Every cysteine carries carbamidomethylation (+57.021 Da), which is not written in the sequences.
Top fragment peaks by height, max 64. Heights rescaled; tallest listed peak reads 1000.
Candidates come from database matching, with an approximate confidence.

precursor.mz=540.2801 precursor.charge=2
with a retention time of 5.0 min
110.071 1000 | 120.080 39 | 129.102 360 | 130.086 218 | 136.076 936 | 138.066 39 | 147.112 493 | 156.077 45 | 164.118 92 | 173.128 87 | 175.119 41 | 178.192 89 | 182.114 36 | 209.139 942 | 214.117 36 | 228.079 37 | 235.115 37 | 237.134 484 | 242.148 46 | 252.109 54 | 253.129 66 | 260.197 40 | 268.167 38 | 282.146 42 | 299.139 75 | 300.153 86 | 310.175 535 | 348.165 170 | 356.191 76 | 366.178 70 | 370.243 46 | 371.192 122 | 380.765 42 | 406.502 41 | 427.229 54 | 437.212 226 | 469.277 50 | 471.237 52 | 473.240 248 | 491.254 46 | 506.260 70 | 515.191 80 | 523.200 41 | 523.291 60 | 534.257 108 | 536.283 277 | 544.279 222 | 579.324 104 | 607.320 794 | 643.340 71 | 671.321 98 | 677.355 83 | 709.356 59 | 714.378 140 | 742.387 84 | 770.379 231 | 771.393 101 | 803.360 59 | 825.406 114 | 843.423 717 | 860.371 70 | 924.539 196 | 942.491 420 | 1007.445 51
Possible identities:
1. HVEAVAYYK, 99%
Chemical formula: C51H74N12O14 | Calculated mass: 1078.5447 Da | Matched intensity: 80% | Bonds covered: 8 of 8
Ion assignments:
147.112: y1
310.175: y2
473.240: y3
544.279: y4
643.340: y5
714.378: y6
843.423: y7
942.491: y8
237.134: b2
366.178: b3
437.212: b4
536.283: b5
607.320: b6
770.379: b7
129.102: y1-H2O
130.086: y1-NH3
825.406: y7-H2O
348.165: b3-H2O
209.139: a2
579.324: a6
742.387: a7
242.148: internal AVA
282.146: internal VEA-H2O
300.153: internal VEA
371.192: internal EAVA
110.071: imm. H
136.076: imm. Y

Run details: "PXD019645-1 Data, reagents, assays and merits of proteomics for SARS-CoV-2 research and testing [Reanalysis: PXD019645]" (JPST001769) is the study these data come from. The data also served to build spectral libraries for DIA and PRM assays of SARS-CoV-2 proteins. Proteins were proteolysed with trypsin. Instrument: Orbitrap Fusion Lumos.